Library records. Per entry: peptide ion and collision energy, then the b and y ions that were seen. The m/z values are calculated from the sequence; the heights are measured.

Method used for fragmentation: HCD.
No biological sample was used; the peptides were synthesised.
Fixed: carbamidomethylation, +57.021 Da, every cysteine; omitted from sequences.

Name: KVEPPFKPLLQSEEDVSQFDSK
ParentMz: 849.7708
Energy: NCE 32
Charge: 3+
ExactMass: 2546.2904
mz_array: [147.113, 228.171, 234.145, 349.172, 357.213, 454.266, 496.240, 518.813, 575.355, 624.299, 639.384, 698.387, 711.331, 747.422, 810.399, 811.943, 826.482, 861.415, 869.457, 918.991, 923.535, 925.426, 962.507, 998.997, 1036.619, 1047.523, 1054.469, 1096.050, 1149.703, 1160.571, 1183.511, 1210.105, 1270.543, 1277.762, 1398.602, 1511.686, 1624.770, 1721.823, 1737.906]
intensity_array: [11.3, 18.3, 49.3, 25.4, 70.4, 8.5, 35.2, 2.8, 5.6, 16.9, 5.6, 9.9, 52.1, 4.2, 26.8, 2.8, 15.5, 9.9, 14.1, 5.6, 2.8, 31.0, 2.8, 2.8, 4.2, 15.5, 28.2, 100.0, 9.9, 8.5, 16.9, 5.6, 43.7, 2.8, 9.9, 9.9, 2.8, 24.0, 1.4]
label: ["y1", "b2", "y2", "y3", "b3", "b4", "y4", "b9^2+", "b10^2+", "y5", "b11^2+", "b6", "y6", "b13^2+", "y7", "b14^2+", "b7", "y15^2+", "b15^2+", "b16^2+", "b8", "y8", "b17^2+", "y17^2+", "b9", "y18^2+", "y9", "y19^2+", "b10", "y20^2+", "y10", "y21^2+", "y11", "b11", "y12", "y13", "y14", "y15", "b15"]

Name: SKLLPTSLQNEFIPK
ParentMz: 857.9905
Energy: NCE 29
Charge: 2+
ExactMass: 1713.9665
mz_array: [147.113, 216.134, 244.166, 329.218, 357.250, 442.302, 504.318, 539.355, 606.335, 633.361, 637.343, 640.403, 679.869, 693.885, 727.435, 736.411, 747.404, 814.475, 840.519, 875.462, 968.578, 988.546, 1075.578, 1082.620, 1176.626, 1211.663, 1273.679, 1358.731, 1386.763, 1471.816, 1499.847]
intensity_array: [7.0, 29.0, 75.0, 35.0, 4.0, 52.0, 3.0, 1.0, 3.0, 1.0, 12.0, 2.0, 2.0, 6.0, 2.0, 1.0, 3.0, 1.0, 2.0, 4.0, 2.0, 3.0, 5.0, 2.0, 5.0, 5.0, 100.0, 10.0, 13.0, 20.0, 7.0]
label: ["y1", "b2", "y2", "b3", "y3", "b4", "y4", "b5", "b11^2+", "y5", "y11^2+", "b6", "b12^2+", "y12^2+", "b7", "b13^2+", "y6", "y14^2+", "b8", "y7", "b9", "y8", "y9", "b10", "y10", "b11", "y11", "b12", "y12", "b13", "y13"]

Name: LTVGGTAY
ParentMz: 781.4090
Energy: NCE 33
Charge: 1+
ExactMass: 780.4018
mz_array: [182.081, 215.139, 253.118, 354.166, 371.229, 411.187, 428.250, 468.209, 529.298, 567.277, 600.335, 668.325]
intensity_array: [50.0, 100.0, 100.0, 22.1, 22.1, 8.8, 20.6, 19.1, 26.5, 48.5, 23.5, 7.4]
label: ["y1", "b2", "y2", "y3", "b4", "y4", "b5", "y5", "b6", "y6", "b7", "y7"]

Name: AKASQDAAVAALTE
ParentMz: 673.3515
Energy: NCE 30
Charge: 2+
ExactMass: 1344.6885
mz_array: [148.060, 200.139, 249.108, 271.176, 358.208, 362.192, 372.188, 421.722, 433.229, 457.241, 486.267, 492.759, 504.266, 599.825, 601.294, 672.331, 743.368, 842.437, 913.474, 984.511, 1097.595]
intensity_array: [19.0, 8.0, 100.0, 2.0, 2.0, 11.0, 5.0, 18.0, 3.0, 35.0, 8.0, 16.0, 2.0, 15.0, 6.0, 7.0, 18.0, 30.0, 29.0, 62.0, 24.0]
label: ["y1", "b2", "y2", "b3", "b4", "y3", "b8^2+", "b9^2+", "y4", "b10^2+", "b5", "b11^2+", "y5", "b13^2+", "b6", "b7", "b8", "b9", "b10", "b11", "b12"]

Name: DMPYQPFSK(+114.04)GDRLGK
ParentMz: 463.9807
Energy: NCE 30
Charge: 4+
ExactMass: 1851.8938
mz_array: [147.113, 204.134, 247.075, 317.218, 344.127, 406.891, 444.257, 473.319, 487.773, 536.283, 561.307, 609.833, 645.368, 673.862, 755.394, 887.506, 974.538, 1121.606, 1218.659]
intensity_array: [11.0, 7.0, 9.0, 3.0, 2.0, 5.0, 6.0, 4.0, 22.0, 26.0, 12.0, 100.0, 26.0, 8.0, 16.0, 4.0, 11.0, 3.0, 7.0]
label: ["y1", "y2", "b2", "y3", "b3", "y10^3+", "y7^2+", "y4", "y8^2+", "y13^3+", "y9^2+", "y10^2+", "y6", "y11^2+", "y12^2+", "y7", "y8", "y9", "y10"]

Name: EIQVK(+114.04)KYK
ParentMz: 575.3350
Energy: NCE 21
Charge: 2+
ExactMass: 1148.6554
mz_array: [147.113, 243.134, 310.176, 371.193, 438.271, 454.272, 470.261, 502.282, 510.814, 680.409, 712.399, 779.477, 840.494, 907.536, 1003.557]
intensity_array: [25.0, 21.0, 33.0, 42.0, 28.0, 100.0, 11.0, 8.0, 46.0, 53.0, 11.0, 56.0, 21.0, 69.0, 27.0]
label: ["y1", "b2", "y2", "b3", "y3", "y6^2+", "b4", "b7^2+", "y7^2+", "y4", "b5", "y5", "b6", "y6", "b7"]

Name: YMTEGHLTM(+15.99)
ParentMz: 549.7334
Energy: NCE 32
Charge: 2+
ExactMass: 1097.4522
mz_array: [166.053, 295.111, 380.185, 396.159, 402.681, 574.265, 703.308, 719.282, 804.356, 832.366, 935.396]
intensity_array: [56.0, 26.0, 9.0, 4.0, 2.0, 28.0, 17.0, 5.0, 100.0, 3.0, 22.0]
label: ["y1", "b2", "y3", "b3", "y7^2+", "y5", "y6", "b6", "y7", "b7", "y8"]

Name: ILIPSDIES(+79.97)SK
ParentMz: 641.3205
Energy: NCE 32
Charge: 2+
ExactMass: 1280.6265
mz_array: [147.113, 227.175, 340.259, 471.694, 643.270, 942.382, 1055.466]
intensity_array: [11.0, 100.0, 3.0, 8.0, 3.0, 53.0, 9.0]
label: ["y1", "b2", "b3", "y8^2+", "y5", "y8", "y9"]